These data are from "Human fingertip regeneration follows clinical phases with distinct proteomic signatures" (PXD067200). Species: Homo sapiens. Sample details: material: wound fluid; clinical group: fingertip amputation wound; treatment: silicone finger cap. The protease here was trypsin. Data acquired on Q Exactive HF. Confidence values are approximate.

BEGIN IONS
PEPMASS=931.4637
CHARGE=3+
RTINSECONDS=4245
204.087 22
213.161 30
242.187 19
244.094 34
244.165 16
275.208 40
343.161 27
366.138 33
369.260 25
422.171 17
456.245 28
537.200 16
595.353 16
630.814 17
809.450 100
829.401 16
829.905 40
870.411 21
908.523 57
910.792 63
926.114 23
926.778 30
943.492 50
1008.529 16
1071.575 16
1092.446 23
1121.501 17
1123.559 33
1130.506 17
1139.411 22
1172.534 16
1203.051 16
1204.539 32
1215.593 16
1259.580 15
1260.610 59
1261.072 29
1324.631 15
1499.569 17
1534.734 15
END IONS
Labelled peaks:
275.208  y2
1008.529  y8
1123.559  y9
1260.610  y10
630.814  y10^2
213.161  b2
369.260  b3
595.353  b5
809.450  b7
908.523  b8
1203.051  b20^2
1259.580  b21^2
Best hit: LVRPEVDVMC[Propionamide]TAFHDNEETFLKK
Chance of being right: 35%
Also possible: other, probability 65%